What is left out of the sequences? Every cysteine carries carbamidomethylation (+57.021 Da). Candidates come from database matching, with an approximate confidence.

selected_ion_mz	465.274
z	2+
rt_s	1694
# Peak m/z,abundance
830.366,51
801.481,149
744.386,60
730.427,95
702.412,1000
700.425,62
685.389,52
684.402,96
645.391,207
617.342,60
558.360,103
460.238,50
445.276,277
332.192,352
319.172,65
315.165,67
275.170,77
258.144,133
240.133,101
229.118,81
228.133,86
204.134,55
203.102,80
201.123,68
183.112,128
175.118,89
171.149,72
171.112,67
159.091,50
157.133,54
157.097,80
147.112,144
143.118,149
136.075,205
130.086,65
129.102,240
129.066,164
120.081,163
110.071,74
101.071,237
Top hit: GAVGSIIGQK
How sure: 0.99
Alternatives: nothing close
Molecular formula: C40H72N12O13 | Monoisotopic mass: 928.5342 Da | Bond coverage: 8 of 9 | Protein match: Poly(RC)-binding protein 3-like (LOC116296707, A0A6P8HW35)
Peak identities: 147.11 (y1 +K) | 275.17 (y2 +Q) | 332.19 (y3 +G) | 445.28 (y4 +I) | 558.36 (y5 +I) | 645.39 (y6 +S) | 702.41 (y7 +G) | 801.48 (y8 +V) | 129.07 (b2 +GA) | 228.13 (b3 +V) | 129.10 (y1-H2O) | 130.09 (y1-NH3) | 258.14 (y2-NH3) | 315.17 (y3-NH3) | 684.40 (y7-H2O) | 685.39 (y7-NH3) | 101.07 (a2) | 143.12 (int. AV-CO) | 157.10 (int. VG) | 171.11 (int. AV) | 183.11 (int. SI-H2O) | 201.12 (int. SI)

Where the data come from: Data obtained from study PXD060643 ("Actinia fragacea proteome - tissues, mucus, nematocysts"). The sample comes from Actinia fragacea. Sample conditions: material: nematocysts; extract: SDT buffer protein extract, trypsin digest. Protein digestion was performed with trypsin. Measured on Q Exactive HF.